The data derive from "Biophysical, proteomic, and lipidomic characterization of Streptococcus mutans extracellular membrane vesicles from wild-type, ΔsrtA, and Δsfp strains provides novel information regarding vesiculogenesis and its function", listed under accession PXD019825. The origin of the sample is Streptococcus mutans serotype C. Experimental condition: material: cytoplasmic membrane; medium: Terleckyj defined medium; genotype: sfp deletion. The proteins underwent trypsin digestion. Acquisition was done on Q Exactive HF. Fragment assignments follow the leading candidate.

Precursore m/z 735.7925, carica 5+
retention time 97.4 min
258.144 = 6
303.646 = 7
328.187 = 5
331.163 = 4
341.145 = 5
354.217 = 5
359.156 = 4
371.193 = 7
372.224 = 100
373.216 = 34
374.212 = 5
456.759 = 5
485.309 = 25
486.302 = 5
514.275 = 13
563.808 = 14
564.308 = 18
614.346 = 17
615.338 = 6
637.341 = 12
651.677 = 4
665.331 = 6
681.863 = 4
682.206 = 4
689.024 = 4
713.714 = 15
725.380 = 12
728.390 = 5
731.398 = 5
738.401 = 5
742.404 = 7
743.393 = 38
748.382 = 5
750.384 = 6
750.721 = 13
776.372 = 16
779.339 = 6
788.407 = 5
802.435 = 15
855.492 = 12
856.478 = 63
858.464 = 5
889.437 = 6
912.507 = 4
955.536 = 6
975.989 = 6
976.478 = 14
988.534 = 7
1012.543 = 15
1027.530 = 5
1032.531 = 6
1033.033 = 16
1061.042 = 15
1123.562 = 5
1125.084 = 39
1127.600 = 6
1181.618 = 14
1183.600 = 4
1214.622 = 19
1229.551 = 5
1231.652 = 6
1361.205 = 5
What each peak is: 372.22: y3 +PQK, 614.35: y5 +EI, 743.39: y6 +Q[Deamidated], 856.48: y7 +I, 955.54: y8 +V, 1214.62: y11 +DSG, 485.31: b4, 912.51: b9, 456.76: b9++, 1027.53: b10 +D, 514.28: b10++, 563.81: b11++ +V, 637.34: b12++ +F, 975.99: b18++, 1032.53: b19++ +L, 1061.04: b20++ +G, 1125.08: b21++ +Q, 750.38: b21+++, 1181.62: b22++ +L, 258.14: y2-NH3, 725.38: y6-H2O, 728.39: b14-H2O++, 328.19: internal LVD, 359.16: internal TAAD, 564.31: b11++ iso1, 750.72: b21+++ iso1
ID: IKKDPSTAADVFSLPHDQLGQLVDSGVIQ[Deamidated]EIPQK (85%)
Mods: deamidation on Q29; Chemical formula: C163H264N42O54; Monoisotopic mass: 3673.9203 Da; Error: +1.6 ppm; Intensity explained: 63%; Backbone bonds with an ion: 16 of 33; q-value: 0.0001; From protein: Maltose/maltodextrin ABC transporter, sugar-binding protein MalX (malX, Q8DT28); Position in protein: 80-113; Order not fixed by the main ion series: I1-D4, P5-A9, S13-Q18, D24-G26, E30-I31, P32-K34